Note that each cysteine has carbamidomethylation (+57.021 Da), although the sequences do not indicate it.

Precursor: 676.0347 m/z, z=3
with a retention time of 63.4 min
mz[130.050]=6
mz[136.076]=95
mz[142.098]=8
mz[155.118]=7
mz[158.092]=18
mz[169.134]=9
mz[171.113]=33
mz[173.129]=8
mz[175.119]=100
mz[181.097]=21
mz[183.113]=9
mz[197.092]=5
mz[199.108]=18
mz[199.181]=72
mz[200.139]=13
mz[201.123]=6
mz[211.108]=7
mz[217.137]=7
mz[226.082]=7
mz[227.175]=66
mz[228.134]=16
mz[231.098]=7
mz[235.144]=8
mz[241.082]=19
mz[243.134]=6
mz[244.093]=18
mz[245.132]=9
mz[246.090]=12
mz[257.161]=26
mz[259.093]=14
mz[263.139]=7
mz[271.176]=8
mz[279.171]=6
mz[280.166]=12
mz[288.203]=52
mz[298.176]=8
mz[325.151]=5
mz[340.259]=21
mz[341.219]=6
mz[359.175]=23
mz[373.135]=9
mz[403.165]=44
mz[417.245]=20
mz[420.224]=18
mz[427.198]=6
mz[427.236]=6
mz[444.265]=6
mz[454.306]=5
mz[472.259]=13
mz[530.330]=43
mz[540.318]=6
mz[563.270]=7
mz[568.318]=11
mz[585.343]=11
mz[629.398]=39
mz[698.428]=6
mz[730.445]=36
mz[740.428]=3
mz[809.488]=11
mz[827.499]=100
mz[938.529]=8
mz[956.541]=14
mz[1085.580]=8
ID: ILLMNLNEEEPTVLELR - 0.99
PTMs: none
Formula: C89H152N22O29S
Monoisotopic mass: 2025.0816 Da
Matched intensity: 76%
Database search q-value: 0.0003
Measured neutral mass: 2025.082 Da
Order not shown by the fragments: M4-N5, N7-E8
Fragment ions:
mz[130.050]=6 none
mz[136.076]=95 none
mz[142.098]=8 none
mz[155.118]=7 none
mz[158.092]=18 y1-NH3
mz[169.134]=9 none
mz[171.113]=33 int. PT-CO
mz[173.129]=8 int. TV-CO
mz[175.119]=100 y1
mz[181.097]=21 int. PT-H2O
mz[183.113]=9 int. TV-H2O
mz[197.092]=5 none
mz[199.108]=18 int. PT
mz[199.181]=72 a2
mz[200.139]=13 int. NL-CO
mz[201.123]=6 int. TV
mz[211.108]=7 none
mz[217.137]=7 int. LM-CO
mz[226.082]=7 int. NE-H2O
mz[227.175]=66 b2
mz[228.134]=16 int. NL
mz[231.098]=7 int. EE-CO
mz[235.144]=8 none
mz[241.082]=19 int. EE-H2O
mz[243.134]=6 int. LE
mz[244.093]=18 int. NE
mz[245.132]=9 int. LM
mz[246.090]=12 int. MN
mz[257.161]=26 none
mz[259.093]=14 int. EE
mz[263.139]=7 none
mz[271.176]=8 y2-NH3
mz[279.171]=6 none
mz[280.166]=12 int. PTV-H2O
mz[288.203]=52 y2
mz[298.176]=8 int. PTV
mz[325.151]=5 none
mz[340.259]=21 b3
mz[341.219]=6 none
mz[359.175]=23 int. LMN
mz[373.135]=9 int. NEE
mz[403.165]=44 none
mz[417.245]=20 y3
mz[420.224]=18 none
mz[427.198]=6 none
mz[427.236]=6 none
mz[444.265]=6 none
mz[454.306]=5 none
mz[472.259]=13 int. LLMN
mz[530.330]=43 y4
mz[540.318]=6 none
mz[563.270]=7 none
mz[568.318]=11 b5-NH3
mz[585.343]=11 b5
mz[629.398]=39 y5
mz[698.428]=6 b6
mz[730.445]=36 y6
mz[740.428]=3 none
mz[809.488]=11 y7-H2O
mz[827.499]=100 y7
mz[938.529]=8 y8-H2O
mz[956.541]=14 y8
mz[1085.580]=8 y9

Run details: The sample is from Equus caballus. Recorded for this sample: material: synovial fluid; health: osteoarthritis; extract: ProteoMiner low-abundance protein enrichment, on-bead tryptic digest. Digestion: trypsin. These spectra were measured on Q Exactive.